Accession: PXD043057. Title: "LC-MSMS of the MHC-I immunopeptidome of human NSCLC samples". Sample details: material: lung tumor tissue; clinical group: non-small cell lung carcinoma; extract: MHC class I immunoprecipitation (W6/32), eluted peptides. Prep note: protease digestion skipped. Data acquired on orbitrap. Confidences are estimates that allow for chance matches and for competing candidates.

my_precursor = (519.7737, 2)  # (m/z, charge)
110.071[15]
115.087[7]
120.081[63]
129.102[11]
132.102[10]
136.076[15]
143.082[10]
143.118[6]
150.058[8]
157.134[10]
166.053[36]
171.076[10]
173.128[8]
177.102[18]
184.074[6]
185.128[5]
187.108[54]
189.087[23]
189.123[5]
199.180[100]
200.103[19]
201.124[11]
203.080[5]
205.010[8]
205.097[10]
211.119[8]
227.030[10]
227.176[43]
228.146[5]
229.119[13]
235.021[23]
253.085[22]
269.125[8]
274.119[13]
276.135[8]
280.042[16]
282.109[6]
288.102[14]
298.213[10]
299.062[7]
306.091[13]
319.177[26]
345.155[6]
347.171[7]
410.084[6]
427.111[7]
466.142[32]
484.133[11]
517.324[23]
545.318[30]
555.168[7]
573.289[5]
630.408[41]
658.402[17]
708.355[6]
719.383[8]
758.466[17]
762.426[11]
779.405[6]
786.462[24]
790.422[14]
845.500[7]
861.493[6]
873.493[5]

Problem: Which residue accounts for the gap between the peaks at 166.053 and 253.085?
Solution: The spacing comes out at 87.032. That corresponds to serine (S), residue mass 87.032.

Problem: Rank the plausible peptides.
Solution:
* ARFGLIQSM(+15.99) (0.98)

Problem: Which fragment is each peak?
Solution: 120.08: imm(F), 630.41: a6, 166.05: y1, 545.32: b5, 786.46: b7, 517.32: a5, 189.09: y2-64, 253.09: y2, 658.40: b6, 758.47: a7, 211.12: b2-17, 845.50: a8, 228.15: b2, 873.49: b8

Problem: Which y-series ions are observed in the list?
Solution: y1 and y2.

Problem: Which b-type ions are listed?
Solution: b2, b5, b6, b7 and b8.

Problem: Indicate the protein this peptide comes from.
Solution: IST1 homolog (IST1, P53990), residues 81 to 89.